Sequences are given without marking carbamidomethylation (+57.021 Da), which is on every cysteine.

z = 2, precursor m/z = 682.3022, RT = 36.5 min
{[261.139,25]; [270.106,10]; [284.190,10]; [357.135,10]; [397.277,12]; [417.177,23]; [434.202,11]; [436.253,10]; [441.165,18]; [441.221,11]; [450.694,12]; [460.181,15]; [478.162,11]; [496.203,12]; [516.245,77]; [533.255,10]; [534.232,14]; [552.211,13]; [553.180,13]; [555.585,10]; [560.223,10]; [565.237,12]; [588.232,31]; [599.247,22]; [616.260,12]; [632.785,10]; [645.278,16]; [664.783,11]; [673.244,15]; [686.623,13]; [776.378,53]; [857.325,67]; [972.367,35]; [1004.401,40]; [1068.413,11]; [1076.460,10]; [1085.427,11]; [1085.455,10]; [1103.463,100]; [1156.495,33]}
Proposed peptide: EGSNAEPGDFVIE
Confidence in the match: very likely
Formula: C58H86N14O24; Backbone bonds with an ion: 4 of 12; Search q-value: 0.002; Taxon: Caulobacter vibrioides; Measured neutral mass: 1362.590 Da; Order not fixed by the main ion series: E1-E6, P7-D9, I12-E13
Identified fragments: 270.106 internal-PGD | 417.177 internal-PGDF | 441.165 b5-18 | 516.245 internal-PGDFV | 588.232 b6 | 776.378 y7 | 857.325 b9 | 1004.401 b10 | 1085.455 b11-18 | 1103.463 b11

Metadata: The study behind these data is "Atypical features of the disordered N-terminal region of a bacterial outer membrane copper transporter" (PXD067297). The origin of the sample is Caulobacter vibrioides NA1000. Experimental condition: strain: NA1000; medium: PYE. Digested with trypsin. Instrument used: timsTOF Pro.